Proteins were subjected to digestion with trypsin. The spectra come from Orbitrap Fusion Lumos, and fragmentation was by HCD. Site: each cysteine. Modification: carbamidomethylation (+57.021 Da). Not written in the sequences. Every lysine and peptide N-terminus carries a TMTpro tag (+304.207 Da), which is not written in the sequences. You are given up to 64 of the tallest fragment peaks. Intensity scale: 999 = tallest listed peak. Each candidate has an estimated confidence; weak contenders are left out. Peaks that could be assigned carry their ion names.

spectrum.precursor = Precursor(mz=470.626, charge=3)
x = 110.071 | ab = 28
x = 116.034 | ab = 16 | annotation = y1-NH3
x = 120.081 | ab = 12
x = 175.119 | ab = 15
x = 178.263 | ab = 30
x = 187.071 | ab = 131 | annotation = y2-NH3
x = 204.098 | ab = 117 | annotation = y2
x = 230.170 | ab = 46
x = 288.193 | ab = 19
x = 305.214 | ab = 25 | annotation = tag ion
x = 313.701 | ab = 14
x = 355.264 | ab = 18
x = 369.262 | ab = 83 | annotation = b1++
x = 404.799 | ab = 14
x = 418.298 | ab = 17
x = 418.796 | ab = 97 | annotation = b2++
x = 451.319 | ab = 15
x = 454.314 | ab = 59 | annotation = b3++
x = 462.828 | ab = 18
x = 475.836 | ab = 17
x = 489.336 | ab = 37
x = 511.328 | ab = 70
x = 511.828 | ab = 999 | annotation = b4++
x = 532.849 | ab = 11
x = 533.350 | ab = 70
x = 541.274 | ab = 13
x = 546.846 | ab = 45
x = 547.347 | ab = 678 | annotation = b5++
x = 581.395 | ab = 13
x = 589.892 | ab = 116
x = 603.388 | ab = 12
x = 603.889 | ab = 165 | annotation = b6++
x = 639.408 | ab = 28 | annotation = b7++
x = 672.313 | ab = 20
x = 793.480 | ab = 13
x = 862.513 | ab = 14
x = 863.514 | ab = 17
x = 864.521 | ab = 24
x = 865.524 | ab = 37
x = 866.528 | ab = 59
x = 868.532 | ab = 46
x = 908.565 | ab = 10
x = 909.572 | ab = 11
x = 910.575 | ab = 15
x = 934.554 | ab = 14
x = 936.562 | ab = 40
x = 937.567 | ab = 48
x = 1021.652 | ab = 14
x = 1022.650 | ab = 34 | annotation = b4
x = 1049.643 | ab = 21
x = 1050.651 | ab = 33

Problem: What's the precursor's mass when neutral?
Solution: Subtract 1.00728 from the m/z and multiply the result by 3: 1408.856 Da.

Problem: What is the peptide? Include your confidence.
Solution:
  KVADALAN | 99%

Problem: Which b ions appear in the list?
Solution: b1, b2, b3, b4, b5, b6 and b7.

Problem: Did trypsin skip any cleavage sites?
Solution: 1; cleavage was missed after K1.

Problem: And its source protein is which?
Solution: Alpha globin 1 (Hba-a1, Q91VB8), residues 62 to 69 (not unique: other genes encoding it, 5).